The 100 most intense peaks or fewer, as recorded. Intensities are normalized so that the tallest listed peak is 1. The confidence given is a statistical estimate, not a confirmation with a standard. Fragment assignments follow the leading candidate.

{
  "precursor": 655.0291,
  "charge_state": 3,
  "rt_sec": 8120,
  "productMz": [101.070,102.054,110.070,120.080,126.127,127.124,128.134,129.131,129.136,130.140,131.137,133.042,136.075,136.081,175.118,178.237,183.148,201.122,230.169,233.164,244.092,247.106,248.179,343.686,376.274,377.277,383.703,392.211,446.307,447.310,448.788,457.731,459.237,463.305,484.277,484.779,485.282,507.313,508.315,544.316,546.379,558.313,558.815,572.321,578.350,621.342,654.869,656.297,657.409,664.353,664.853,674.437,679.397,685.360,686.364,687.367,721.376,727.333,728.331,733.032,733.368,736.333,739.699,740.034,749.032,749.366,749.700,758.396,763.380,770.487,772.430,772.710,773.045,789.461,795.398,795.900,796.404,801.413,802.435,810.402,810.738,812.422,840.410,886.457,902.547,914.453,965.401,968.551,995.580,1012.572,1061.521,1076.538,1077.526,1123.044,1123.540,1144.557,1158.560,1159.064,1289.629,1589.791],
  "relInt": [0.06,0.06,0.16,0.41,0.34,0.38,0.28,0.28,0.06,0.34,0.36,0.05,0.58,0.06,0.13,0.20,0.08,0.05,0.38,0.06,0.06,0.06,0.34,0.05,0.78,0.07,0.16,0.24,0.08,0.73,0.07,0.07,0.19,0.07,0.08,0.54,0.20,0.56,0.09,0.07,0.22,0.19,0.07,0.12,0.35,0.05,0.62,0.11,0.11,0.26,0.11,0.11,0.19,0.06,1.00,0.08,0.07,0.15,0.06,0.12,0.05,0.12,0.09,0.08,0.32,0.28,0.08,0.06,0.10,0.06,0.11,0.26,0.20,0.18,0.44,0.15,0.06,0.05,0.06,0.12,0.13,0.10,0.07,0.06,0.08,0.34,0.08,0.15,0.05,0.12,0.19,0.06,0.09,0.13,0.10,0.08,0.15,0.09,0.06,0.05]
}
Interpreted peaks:
y1	376.274
y2	447.310
y3	546.379
y4	674.437
y5	789.461
y6	902.547
b2	459.237
b3	572.321
b4	686.364
b6	914.453
b7	1061.521
b9	1289.629
y4-NH3	657.409
y5-NH3	772.430
a6	886.457
imm. Q	101.070
imm. F	120.080
cleaved tag	230.169
reporter ion	126.127
reporter ion	127.124
reporter ion	128.134
reporter ion	129.131
reporter ion	129.136
reporter ion	130.140
reporter ion	131.137
y1 isotope	377.277
b4 isotope	687.367
Best match: [+229.1629]-NDLNPMFLDQVAK[+229.1629]
ID confidence: almost certain, 99%
PTMs: a TMT 6/10/11-plex tag on the N-terminus and a TMT 6/10/11-plex tag on K13
Elemental formula: C82[13C]8H145N19[15N]2O25S
Calculated mass: 1962.0650 Da
Mass error: +0.2 ppm
Bonds covered: 10 of 12
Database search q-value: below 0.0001
Taxon: Felis catus
Observed mass: 1962.065 Da

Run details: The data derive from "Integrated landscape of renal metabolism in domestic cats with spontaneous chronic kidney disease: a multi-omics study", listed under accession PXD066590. The sample was obtained from Felis catus. Sample details: material: kidney cortex. The peptides result from digestion with trypsin. For these measurements the instrument was Orbitrap Fusion Lumos.